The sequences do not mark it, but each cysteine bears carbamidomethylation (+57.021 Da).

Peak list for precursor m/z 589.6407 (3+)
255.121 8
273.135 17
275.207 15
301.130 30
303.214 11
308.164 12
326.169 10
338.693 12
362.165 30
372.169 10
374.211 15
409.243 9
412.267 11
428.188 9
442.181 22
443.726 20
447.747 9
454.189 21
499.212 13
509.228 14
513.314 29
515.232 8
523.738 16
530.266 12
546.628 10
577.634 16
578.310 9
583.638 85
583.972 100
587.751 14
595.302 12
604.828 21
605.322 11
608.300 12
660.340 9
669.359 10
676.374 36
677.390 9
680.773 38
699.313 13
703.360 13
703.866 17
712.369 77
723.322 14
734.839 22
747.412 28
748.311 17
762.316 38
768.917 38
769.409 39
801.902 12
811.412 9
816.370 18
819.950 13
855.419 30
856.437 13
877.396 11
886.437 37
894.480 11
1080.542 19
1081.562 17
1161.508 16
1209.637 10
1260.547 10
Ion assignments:
275.207  y2+
412.267  y3+
513.314  y4+
676.374  y5+
338.693  y5++
747.412  y6+
374.211  y6++
894.480  y7+
447.747  y7++
1080.542  y9+
604.828  y10++
712.369  y12++
768.917  y13++
546.628  y14+++
660.340  y11-NH3++
703.360  y12-H2O++
703.866  y12-NH3++
326.169  b3-H2O+
669.359  b6-H2O+
855.419  b8-H2O+
801.902  b14-H2O++
583.638  prec-H2O+++
583.972  prec-NH3+++
Best hit: ETISQKGEFAYTHKK (confidence 99%)
Modified residues: none
Backbone bonds with an ion: 11 of 14
Order taken from the database: S4-Q5, G7-E8

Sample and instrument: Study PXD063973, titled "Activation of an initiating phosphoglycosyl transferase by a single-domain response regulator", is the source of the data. In terms of species, the sample is from Myxococcus xanthus DK 1622. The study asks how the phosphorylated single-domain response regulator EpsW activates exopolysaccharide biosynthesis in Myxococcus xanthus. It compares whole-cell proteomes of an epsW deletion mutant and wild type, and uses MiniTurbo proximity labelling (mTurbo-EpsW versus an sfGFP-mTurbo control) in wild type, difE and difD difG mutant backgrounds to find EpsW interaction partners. Digestion enzyme: trypsin. Peptides were fragmented with HCD and the spectra were recorded on Orbitrap Exploris 480.